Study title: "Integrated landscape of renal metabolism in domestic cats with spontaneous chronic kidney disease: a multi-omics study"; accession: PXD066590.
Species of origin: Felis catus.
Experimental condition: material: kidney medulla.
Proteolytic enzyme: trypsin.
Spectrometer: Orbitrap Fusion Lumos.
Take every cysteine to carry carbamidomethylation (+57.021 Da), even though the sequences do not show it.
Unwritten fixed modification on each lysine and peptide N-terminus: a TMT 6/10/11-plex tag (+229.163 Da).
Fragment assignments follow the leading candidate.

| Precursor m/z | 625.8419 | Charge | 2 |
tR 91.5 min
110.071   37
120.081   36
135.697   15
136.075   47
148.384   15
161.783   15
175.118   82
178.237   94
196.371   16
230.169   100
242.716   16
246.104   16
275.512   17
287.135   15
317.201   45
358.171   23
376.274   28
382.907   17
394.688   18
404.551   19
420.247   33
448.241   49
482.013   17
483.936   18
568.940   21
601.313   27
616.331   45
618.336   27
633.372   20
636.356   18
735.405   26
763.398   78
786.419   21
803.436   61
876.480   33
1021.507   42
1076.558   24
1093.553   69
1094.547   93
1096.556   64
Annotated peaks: 120.08: imm(F) | 175.12: y1 | 230.17: cleaved tag | 287.14: y2-NH3 | 317.20: b1 | 358.17: y3-NH3 | 420.25: a2 | 448.24: b2 | 616.33: b4 | 735.41: a5 | 763.40: b5 | 803.44: y7 | 876.48: b6 | 1076.56: b8
Putative peptide: SMPAFLAER (confident)
Chemical formula: C53[13C]4H92N13[15N]O15S
Calculated monoisotopic mass: 1249.6692 Da
Precursor error: +0.1 ppm
Bonds covered: 6 of 8
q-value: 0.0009
From protein: Annexin (ANXA3, A0ABI7Z9A7)
Organism: Felis catus
Observed mass: 1249.669 Da